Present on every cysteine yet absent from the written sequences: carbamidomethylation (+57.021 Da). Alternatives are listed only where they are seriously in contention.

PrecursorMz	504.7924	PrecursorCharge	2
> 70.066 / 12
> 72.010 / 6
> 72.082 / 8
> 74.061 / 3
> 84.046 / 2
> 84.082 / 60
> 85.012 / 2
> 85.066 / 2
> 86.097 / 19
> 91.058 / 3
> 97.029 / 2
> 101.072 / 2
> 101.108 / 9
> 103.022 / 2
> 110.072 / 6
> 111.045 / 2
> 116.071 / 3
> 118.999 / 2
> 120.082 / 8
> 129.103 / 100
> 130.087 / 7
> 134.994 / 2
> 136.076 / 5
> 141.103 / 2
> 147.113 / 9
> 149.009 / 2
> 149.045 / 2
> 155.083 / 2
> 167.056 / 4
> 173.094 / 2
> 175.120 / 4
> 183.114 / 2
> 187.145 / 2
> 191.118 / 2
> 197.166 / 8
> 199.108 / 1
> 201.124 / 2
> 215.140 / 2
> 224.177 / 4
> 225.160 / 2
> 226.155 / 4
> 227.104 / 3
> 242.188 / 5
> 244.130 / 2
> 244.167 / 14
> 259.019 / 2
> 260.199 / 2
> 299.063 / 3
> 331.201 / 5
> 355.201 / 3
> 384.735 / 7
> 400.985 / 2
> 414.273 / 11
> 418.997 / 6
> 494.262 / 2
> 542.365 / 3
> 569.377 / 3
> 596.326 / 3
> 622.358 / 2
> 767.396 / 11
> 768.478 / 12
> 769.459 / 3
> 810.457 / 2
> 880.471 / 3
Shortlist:
- KITATYSPK | 0.99
Modifications: none | Theoretical neutral mass: 1007.5651 Da | Intensity explained: 66% | Backbone bonds with an ion: 6 of 8 | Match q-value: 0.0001 | From protein: 6-phosphogluconate dehydrogenase, decarboxylating (gnd, Q1PUZ1) | Position in protein: 51-59 | Species: Kuenenia stuttgartiensis | Neutral mass: 1007.570 Da
Fragment matches:
> 70.066 / 12 immonium P
> 72.010 / 6 ?
> 72.082 / 8 ?
> 74.061 / 3 immonium T
> 84.046 / 2 ?
> 84.082 / 60 immonium K-NH3
> 85.012 / 2 ?
> 85.066 / 2 ?
> 86.097 / 19 immonium L/I
> 91.058 / 3 ?
> 97.029 / 2 ?
> 101.072 / 2 ?
> 101.108 / 9 a1
> 103.022 / 2 ?
> 110.072 / 6 ?
> 111.045 / 2 ?
> 116.071 / 3 ?
> 118.999 / 2 ?
> 120.082 / 8 ?
> 129.103 / 100 y1-H2O
> 130.087 / 7 y1-NH3
> 134.994 / 2 ?
> 136.076 / 5 immonium Y
> 141.103 / 2 ?
> 147.113 / 9 y1
> 149.009 / 2 ?
> 149.045 / 2 ?
> 155.083 / 2 ?
> 167.056 / 4 ?
> 173.094 / 2 ?
> 175.120 / 4 ?
> 183.114 / 2 ?
> 187.145 / 2 ?
> 191.118 / 2 ?
> 197.166 / 8 ?
> 199.108 / 1 ?
> 201.124 / 2 ?
> 215.140 / 2 ?
> 224.177 / 4 b2-H2O
> 225.160 / 2 b2-NH3
> 226.155 / 4 y2-H2O
> 227.104 / 3 ?
> 242.188 / 5 b2
> 244.130 / 2 ?
> 244.167 / 14 y2
> 259.019 / 2 ?
> 260.199 / 2 ?
> 299.063 / 3 ?
> 331.201 / 5 y3
> 355.201 / 3 ?
> 384.735 / 7 ?
> 400.985 / 2 ?
> 414.273 / 11 b4
> 418.997 / 6 ?
> 494.262 / 2 y4
> 542.365 / 3 ?
> 569.377 / 3 ?
> 596.326 / 3 ?
> 622.358 / 2 ?
> 767.396 / 11 y7
> 768.478 / 12 ?
> 769.459 / 3 ?
> 810.457 / 2 ?
> 880.471 / 3 ?

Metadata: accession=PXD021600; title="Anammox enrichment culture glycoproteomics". The study's record names Candidatus Kuenenia stuttgartensis and Candidatus Brocadia sapporoensis. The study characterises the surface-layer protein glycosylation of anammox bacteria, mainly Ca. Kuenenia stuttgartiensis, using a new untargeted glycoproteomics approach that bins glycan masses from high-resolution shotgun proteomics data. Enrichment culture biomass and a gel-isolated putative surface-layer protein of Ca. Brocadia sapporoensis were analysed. Experimental condition: material: enrichment culture biomass. The proteins underwent trypsin digestion. The mass spectrometer used was Q Exactive, with HCD as the fragmentation method.